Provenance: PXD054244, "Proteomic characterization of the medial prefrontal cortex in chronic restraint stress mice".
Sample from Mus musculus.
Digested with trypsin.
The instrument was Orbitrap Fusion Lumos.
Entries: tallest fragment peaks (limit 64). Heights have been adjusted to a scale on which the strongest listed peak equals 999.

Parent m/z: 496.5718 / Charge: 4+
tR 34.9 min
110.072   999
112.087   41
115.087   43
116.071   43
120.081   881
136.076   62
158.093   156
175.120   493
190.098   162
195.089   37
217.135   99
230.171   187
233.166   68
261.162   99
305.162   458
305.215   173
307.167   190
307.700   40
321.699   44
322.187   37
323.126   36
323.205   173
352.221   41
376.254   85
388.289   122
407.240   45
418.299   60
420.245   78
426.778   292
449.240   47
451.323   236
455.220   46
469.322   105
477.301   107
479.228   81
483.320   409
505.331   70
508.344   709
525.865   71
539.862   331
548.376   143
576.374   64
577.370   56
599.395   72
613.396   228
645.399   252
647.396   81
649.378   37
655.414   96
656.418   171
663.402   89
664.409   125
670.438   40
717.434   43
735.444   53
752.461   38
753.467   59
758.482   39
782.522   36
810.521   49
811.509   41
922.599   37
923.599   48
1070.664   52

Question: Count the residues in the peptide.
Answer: It has 9 residues.

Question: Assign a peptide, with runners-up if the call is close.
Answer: [TMTpro]-DK[TMTpro]IIFLHGK[TMTpro]
Confidence: very strong

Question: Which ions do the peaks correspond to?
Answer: 110.072 immonium H | 120.081 immonium F | 508.344 y2 | 483.320 b3(2+) | 539.862 b4(2+) | 426.778 b2(2+) | 645.399 y3 | 451.323 y1 | 613.396 b5(2+) | 305.215 tag ion | 323.205 y3(2+) | 261.162 int. IF | 420.245 b1 | 233.166 int. IF-CO | 758.482 y4 | 195.089 int. HG | 782.522 y8(2+)